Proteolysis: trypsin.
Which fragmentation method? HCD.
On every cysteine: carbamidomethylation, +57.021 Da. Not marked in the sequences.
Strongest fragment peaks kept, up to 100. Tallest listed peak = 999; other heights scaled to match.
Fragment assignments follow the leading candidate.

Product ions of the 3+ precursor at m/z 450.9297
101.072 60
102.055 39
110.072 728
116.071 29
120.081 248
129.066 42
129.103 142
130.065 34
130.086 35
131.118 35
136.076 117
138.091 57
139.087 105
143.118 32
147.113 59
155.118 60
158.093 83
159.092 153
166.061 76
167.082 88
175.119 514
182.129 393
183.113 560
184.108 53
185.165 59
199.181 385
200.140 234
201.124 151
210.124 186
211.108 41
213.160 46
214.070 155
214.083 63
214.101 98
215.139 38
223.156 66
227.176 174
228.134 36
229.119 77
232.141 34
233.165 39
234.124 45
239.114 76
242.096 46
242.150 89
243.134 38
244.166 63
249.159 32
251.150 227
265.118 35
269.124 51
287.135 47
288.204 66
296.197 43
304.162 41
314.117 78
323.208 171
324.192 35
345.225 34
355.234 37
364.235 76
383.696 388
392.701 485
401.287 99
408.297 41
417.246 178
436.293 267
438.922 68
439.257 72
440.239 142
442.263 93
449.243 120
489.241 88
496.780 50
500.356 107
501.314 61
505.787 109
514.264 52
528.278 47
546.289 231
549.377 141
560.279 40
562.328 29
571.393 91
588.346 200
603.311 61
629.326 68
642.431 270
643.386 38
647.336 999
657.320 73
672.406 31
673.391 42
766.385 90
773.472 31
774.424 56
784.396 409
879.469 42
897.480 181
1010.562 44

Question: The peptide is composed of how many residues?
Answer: The peptide is 11 residues long.

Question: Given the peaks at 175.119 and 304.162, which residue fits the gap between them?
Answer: Here the gap is 129.043, a match for glutamate (E) with its residue mass of 129.043.

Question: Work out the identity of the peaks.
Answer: y1 +R = 175.119, y2 +E = 304.162, y3 +L = 417.246, y4 +E = 546.289, y5 +T = 647.336, y6 +H = 784.396, y6 2+ = 392.701, y7 +L = 897.480, y7 2+ = 449.243, y8 +L = 1010.562, y8 2+ = 505.787, y9 2+ +I = 562.328, b2 +QV = 228.134, y1-NH3 = 158.093, y2-NH3 = 287.135, y4-H2O = 528.278, y5-H2O = 629.326, y6-H2O = 766.385, y6-H2O 2+ = 383.696, y7-H2O = 879.469, y7-H2O 2+ = 440.239, y8-H2O 2+ = 496.780, b2-H2O = 210.124, b2-NH3 = 211.108, b3-H2O = 323.208, b3-NH3 = 324.192, b4-H2O = 436.293, b5-H2O = 549.377, a1 = 101.072, a2 = 200.140, internal VI-CO = 185.165, internal IL-CO = 199.181, internal VI = 213.160, internal EL-CO = 215.139, internal LH-CO = 223.156, internal IL = 227.176, internal HT = 239.114, internal EL = 243.134, internal LH = 251.150, internal LLH = 364.235, imm(E) = 102.055, imm(H) = 110.072

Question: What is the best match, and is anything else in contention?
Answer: QVILLHTELER
Estimated probability: 99%

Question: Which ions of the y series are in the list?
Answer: y1, y2, y3, y4, y5, y6, y7, y8 and y9.

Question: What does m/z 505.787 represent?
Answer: The ion observed at m/z 505.787 is y8 2+. It represents the last 8 residues (LLHTELER), charge 2+.

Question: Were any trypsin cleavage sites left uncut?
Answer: No missed sites.

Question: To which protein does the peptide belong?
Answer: Dephospho-CoA kinase domain-containing protein (DCAKD, Q8WVC6, Homo sapiens), residues 188 to 198.